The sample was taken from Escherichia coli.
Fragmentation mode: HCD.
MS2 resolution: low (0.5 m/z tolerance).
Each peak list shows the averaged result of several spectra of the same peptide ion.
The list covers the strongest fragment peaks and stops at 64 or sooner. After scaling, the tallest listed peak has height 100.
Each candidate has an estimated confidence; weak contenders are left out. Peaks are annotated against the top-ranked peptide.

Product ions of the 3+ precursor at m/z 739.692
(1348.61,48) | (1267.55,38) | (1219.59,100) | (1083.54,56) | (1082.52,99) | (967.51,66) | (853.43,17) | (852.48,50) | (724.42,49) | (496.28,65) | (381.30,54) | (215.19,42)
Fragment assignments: y11 = 1219.59, y10 = 1082.52, y9 = 967.51, y4 = 496.28, y10 isotope = 1083.54, y3 = 381.30, y8 = 852.48, y6 = 724.42, y12 = 1348.61, b4++ = 215.19, y8 isotope = 853.43
Matches:
1. VLESAIANAEHN[+0.9840]DGADIDDL[+6.0201]K	75%
2. VLESAIAN[+0.9840]AEHNDGADIDDL[+6.0201]K	15%
The fragments leave the site open.
Protein match: Large ribosomal subunit protein uL22 (rplV, P61175)
Location: 50-70